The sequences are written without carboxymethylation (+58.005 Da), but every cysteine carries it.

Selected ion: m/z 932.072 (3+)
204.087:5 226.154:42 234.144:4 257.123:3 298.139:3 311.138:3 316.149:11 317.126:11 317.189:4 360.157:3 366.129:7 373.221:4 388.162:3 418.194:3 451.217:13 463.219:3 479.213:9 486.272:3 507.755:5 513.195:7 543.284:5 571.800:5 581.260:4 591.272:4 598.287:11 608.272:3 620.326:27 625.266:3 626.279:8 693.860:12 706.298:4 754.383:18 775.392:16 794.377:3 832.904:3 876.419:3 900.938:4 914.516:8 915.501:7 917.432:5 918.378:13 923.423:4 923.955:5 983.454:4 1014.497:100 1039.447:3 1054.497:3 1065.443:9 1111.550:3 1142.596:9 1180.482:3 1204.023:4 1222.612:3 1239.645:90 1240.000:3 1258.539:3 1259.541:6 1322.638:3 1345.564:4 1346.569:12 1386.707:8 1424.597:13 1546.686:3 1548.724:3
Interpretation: MGQAGSTISNSHAQPFDFPDDNQN[+0.9840]SK
Assignment confidence: weak, 40%
Close rivals: MGQAGSTISNSHAQPFDFPDDN[+0.9840]QNSK (weak, 40%); MGQAGSTISNSHAQPFDFPDDNQ[+0.9840]NSK (very weak, 5%)
Protein match: Gap junction protein (GJA1, A0A5F4W909)
Ion assignments, taking the likeliest candidate: {"918.378": "y8", "1424.597": "y12", "317.126": "b3", "1065.443": "y9", "591.272": "y5", "706.298": "y6", "234.144": "y2", "1204.023": "y22^2", "388.162": "b4", "1180.482": "y10"}

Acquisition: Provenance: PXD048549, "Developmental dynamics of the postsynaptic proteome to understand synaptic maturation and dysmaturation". The study's record names Callithrix jacchus and Mus musculus. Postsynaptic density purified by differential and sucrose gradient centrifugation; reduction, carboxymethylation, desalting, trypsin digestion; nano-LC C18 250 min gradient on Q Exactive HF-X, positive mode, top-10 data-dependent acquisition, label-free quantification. The sample: health: normal; time: adult; extract: postsynaptic density fraction. The enzyme used for digestion was trypsin. How were the spectra acquired? On Q Exactive HF-X, using HCD.